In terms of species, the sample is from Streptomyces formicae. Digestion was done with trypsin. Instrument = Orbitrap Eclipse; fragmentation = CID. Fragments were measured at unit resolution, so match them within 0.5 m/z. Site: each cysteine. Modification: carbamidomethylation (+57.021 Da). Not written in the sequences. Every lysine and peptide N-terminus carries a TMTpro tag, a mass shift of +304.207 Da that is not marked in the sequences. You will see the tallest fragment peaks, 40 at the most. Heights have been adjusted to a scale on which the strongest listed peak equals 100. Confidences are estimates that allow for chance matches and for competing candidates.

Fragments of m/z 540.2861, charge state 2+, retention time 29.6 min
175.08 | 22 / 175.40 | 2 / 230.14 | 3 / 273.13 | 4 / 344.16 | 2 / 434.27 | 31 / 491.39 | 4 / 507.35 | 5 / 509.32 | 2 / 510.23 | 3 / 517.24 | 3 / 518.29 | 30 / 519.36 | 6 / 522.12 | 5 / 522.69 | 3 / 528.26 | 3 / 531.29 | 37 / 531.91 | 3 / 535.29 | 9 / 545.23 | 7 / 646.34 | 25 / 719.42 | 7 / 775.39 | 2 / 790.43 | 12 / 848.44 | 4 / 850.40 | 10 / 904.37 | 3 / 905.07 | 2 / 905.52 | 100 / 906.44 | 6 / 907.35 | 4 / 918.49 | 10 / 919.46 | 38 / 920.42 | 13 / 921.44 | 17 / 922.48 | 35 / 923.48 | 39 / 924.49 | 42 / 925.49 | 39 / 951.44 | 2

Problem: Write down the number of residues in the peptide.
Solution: The peptide is 7 residues long.

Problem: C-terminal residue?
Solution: R, that is, arginine.

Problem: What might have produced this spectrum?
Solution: {"ETPSADR": 0.99}

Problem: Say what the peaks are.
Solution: y1 = 175.08; y3-NH3 = 344.16; b1 = 434.27; a2 = 507.35; b2-H2O = 517.24; y5-NH3 = 528.26; parent-H2O++ = 531.29; b2 = 535.29; y5 = 545.23; y6 = 646.34; b4 = 719.42; b5 = 790.43; b6 = 905.52; b6 isotope = 906.44